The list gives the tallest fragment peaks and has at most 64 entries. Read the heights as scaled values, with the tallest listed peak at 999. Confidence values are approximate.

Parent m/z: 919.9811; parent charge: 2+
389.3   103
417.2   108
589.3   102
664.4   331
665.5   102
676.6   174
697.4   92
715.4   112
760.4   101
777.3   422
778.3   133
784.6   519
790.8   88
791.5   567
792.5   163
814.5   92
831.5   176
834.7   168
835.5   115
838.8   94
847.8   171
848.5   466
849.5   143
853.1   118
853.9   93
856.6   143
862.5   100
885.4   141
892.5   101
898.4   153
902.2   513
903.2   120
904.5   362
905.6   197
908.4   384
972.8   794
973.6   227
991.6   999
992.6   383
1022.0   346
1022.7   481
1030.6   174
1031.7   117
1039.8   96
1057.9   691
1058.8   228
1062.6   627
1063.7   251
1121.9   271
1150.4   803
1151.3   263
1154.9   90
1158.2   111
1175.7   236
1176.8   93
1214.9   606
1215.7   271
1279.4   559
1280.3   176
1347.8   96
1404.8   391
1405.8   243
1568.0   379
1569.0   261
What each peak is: y_3 +LTR = 389.3; y_5 +SL = 589.3; y_6 +S = 676.6; y_7 +D = 791.5; y_8 +I = 904.5; y_9 +S = 991.6; y_10 +A = 1062.6; y_11 +L = 1175.7; y_13 +GD = 1347.8; y_14 +G = 1404.8; y_15 +Y = 1568.0; y_15 2+ = 784.6; b_6 = 664.4; b_7 +L = 777.3; b_8 +A = 848.5; b_3-H2O = 417.2; b_10-H2O = 1030.6; b_6 M+1 = 665.5; b_7 M+1 = 778.3; y_7 M+1 = 792.5; b_8 M+1 = 849.5; y_8 M+1 = 905.6; y_9 M+1 = 992.6; b_10-H2O M+1 = 1031.7; y_10 M+1 = 1063.7; y_11 M+1 = 1176.8; y_14 M+1 = 1405.8; y_15 M+1 = 1569.0
Interpretation: (+57.02)-ITYGGDLASIDSSLLTR [65%]
Precursor neutral mass: 1837.948 Da

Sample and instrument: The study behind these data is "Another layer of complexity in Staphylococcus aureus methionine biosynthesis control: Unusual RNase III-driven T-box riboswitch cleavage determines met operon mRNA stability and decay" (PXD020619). The biological material was derived from Staphylococcus aureus subsp. aureus str. Newman. The sample: strain: Newman; material: cells; medium: chemically defined medium without methionine; treatment: methionine addition after methionine deprivation; dose: 10 mM methionine; time: 60 min after methionine addition; method: Orbitrap Elite, label-free. enzyme=trypsin. The method of fragmentation was CID. Fragment masses are of low resolution, good to about 0.5 m/z.